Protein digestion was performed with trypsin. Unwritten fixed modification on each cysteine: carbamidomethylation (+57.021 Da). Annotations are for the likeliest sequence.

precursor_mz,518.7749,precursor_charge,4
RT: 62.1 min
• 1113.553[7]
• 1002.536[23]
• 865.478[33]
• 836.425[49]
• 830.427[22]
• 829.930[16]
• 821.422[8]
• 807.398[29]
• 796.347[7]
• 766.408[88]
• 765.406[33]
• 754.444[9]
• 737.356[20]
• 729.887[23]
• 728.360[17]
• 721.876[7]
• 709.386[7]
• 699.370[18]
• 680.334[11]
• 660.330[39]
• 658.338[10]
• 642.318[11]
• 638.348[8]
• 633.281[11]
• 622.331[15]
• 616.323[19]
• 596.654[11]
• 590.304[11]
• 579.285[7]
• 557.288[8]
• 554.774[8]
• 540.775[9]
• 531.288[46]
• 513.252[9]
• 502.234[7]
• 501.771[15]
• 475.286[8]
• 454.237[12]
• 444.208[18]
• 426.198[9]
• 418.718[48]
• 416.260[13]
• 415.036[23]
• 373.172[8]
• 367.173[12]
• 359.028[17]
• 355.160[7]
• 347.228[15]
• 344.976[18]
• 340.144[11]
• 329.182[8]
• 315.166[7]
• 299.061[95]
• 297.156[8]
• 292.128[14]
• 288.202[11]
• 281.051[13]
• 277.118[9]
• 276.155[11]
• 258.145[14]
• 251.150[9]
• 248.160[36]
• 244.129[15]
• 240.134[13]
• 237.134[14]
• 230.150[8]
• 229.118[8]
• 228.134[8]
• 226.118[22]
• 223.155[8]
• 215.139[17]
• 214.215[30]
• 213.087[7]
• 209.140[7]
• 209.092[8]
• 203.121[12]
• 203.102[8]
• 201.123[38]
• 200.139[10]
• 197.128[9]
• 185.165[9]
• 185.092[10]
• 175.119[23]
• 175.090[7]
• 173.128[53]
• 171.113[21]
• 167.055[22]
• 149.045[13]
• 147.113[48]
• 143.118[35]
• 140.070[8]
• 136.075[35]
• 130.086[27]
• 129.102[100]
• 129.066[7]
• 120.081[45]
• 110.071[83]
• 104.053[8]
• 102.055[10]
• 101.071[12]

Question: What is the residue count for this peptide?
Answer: It contains 20 residues.

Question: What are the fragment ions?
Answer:
y1 +K: 147.113
y2 +T: 248.160
y3 +V: 347.228
y4 +Q: 475.286
y5 +Y: 638.348
y6 +A: 709.386
y7 +G: 766.408
y8 +V: 865.478
y9 +H: 1002.536
y9^2: 501.771
y11^2 +TQ: 616.323
y14^2 +GGI: 729.887
y15^2 +A: 765.406
y16^2 +E: 829.930
y19^3 +ADK: 658.338
b2 +VA: 171.113
b8: 728.360
y1-H2O: 129.102
y1-NH3: 130.086
y2-H2O: 230.150
y10-NH3^2: 557.288
a2: 143.118
a3: 258.145
int(GGI): 228.134
int(GAY): 292.128
int(ADK): 315.166
int(KEA): 329.182
int(DKE-H2O): 355.160
int(TQH): 367.173
int(DKE): 373.172
int(ADKE): 444.208
imm Q: 101.071
imm E: 102.055
imm H: 110.071
imm Y: 136.075
y16^2 M+1: 830.427

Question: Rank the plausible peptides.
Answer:
  VADKEAGGITQHVGAYQVTK - 0.99

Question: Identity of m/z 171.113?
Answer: m/z 171.113 is due to b2, that is, the first 2 residues (VA), charge 1+.

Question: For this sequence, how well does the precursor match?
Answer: We calculate m/z 518.7747, so the error is +0.3 ppm.

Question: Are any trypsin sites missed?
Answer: Yes, 1; the enzyme did not cut after K4.